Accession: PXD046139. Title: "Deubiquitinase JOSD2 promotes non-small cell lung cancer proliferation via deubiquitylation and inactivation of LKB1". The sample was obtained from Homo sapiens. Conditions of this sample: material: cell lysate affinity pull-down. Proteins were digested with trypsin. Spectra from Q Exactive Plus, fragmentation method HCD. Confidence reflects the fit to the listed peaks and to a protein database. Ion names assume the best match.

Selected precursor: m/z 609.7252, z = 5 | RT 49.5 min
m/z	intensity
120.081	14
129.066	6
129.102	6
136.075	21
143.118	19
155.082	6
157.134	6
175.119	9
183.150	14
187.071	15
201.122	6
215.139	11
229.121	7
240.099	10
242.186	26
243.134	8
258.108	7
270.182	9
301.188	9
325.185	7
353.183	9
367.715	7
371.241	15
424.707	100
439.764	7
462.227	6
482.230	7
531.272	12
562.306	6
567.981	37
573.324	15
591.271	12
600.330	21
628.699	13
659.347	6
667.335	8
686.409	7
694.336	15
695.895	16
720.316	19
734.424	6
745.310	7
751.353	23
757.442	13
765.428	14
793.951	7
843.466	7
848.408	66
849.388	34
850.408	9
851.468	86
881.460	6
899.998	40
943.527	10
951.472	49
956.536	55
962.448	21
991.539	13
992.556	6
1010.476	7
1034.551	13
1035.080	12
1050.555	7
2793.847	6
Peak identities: y1 at 175.119, y3 at 371.241, y4 at 531.272, y5 at 694.336, y6 at 751.353, y7 at 848.408, y7++ at 424.707, b13++ at 695.895, b15++ at 793.951, b16++ at 851.468, b16+++ at 567.981, b17++ at 899.998, b17+++ at 600.330, b18++ at 956.536, b22+++ at 765.428, b11-NH3++ at 562.306, PG internal at 155.082, GE internal at 187.071, TL internal at 215.139, IVG internal at 270.182, immonium Y at 136.075
Best candidate: RKPDGTTTLGLLHPVDPIVGEPGYC[Carbamidomethyl]PVR
Estimated confidence: fairly high
Modifications: carbamidomethylation on C25; Molecular formula: C135H218N38O40S; Backbone bonds with an ion: 11 of 27; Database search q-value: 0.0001; Protein match: Bromodomain-containing protein 7 (BRD7, Q9NPI1); Position in protein: 343-370; Organism: Homo sapiens; Order taken from the database: R1-H13, P14-V15, V19-E21, P26-V27